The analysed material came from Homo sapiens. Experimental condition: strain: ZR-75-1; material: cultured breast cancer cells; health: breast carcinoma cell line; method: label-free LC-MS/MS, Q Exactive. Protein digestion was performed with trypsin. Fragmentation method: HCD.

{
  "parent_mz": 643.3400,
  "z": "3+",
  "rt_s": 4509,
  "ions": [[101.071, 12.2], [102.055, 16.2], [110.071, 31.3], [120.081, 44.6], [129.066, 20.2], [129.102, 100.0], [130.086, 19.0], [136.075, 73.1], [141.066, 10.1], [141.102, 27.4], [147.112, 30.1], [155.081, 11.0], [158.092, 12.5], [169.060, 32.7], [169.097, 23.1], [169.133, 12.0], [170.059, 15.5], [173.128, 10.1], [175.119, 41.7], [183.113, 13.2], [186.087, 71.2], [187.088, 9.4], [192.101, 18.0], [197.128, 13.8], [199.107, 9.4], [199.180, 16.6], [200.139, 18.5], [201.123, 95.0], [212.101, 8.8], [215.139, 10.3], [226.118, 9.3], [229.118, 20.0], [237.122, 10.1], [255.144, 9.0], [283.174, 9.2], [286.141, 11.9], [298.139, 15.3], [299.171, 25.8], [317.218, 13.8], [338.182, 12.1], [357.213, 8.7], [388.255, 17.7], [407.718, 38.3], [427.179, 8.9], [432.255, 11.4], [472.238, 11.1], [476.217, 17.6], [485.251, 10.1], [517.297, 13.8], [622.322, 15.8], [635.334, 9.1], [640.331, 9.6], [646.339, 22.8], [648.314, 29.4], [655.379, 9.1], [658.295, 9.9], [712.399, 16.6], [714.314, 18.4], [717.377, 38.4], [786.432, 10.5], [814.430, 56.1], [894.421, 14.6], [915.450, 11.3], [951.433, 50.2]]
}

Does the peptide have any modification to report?
No, nothing to report.

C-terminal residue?
Lysine, symbol K.

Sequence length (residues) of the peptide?
Its length is 19 residues.

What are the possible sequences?
GQIIKDIDSGSPAEEAGLK
Estimated probability: 0.99

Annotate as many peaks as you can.
immonium Q: 101.07
immonium E: 102.06
y1-H2O+: 129.10
y1-NH3+: 130.09
y1+: 147.11
a2+: 158.09
b2-NH3+: 169.06
b2+: 186.09
PAE internal: 298.14
b3+: 299.17
y3+: 317.22
IKD internal: 357.21
y4+: 388.26
y8++: 407.72
PAEE internal: 427.18
KDID internal: 472.24
y5+: 517.30
y6+: 646.34
b6+: 655.38
y7+: 717.38
y8+: 814.43

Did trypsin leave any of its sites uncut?
Number missed: 1, directly after K5.